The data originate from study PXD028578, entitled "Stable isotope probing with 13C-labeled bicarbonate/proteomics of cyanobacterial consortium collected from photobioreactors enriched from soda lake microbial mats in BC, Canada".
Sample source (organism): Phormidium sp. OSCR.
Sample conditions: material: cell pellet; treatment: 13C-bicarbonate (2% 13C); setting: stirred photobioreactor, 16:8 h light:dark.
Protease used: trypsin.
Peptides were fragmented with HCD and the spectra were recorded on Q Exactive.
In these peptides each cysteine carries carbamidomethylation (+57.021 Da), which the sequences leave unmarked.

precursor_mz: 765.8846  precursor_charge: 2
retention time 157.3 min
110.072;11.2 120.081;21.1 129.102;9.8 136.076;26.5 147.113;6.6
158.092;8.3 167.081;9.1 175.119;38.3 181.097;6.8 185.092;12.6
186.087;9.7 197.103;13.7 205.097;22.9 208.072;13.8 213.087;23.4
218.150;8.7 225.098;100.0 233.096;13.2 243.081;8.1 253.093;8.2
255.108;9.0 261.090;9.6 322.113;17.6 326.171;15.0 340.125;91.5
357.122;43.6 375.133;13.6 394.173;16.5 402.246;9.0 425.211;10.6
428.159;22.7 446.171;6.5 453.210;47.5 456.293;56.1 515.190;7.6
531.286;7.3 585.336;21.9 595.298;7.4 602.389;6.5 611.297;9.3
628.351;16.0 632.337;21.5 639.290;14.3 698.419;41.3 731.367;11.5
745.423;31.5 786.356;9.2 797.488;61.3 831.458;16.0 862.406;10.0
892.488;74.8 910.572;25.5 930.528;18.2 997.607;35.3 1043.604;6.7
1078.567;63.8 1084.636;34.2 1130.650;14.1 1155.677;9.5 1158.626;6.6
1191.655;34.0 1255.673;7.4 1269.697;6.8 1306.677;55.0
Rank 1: SHDLWFLTENIR - 90%
Chemical formula: C70H103N19O20 | Calculated mass: 1529.7627 Da | Error: -5.2 ppm | Bond coverage: 9 of 11 | From protein: Bicarbonate-binding protein (NIES30_08905, A0A1U7J6Q7) | Measured neutral mass: 1529.755 Da | Residues the ladder does not order: S1-H2, N10-I11
Fragment annotation: [(110.07, "immonium H"), (120.08, "immonium F"), (158.09, "y1-NH3"), (175.12, "y1"), (197.10, "a2"), (225.10, "b2"), (253.09, "internal HD"), (322.11, "b3-H2O"), (340.13, "b3"), (402.25, "y3"), (425.21, "a4"), (453.21, "b4"), (531.29, "y4"), (611.30, "a5"), (632.34, "y5"), (639.29, "b5"), (745.42, "y6"), (786.36, "b6"), (892.49, "y7"), (1078.57, "y8"), (1191.66, "y9"), (1306.68, "y10")]
Probable second peptide in the scan: FGAPDIVNDGITIAK (2+, m/z 765.91): y1 147.11, b2 205.10, y2 218.15, y6 602.39, y8 831.46, y9 930.53, y10 1043.60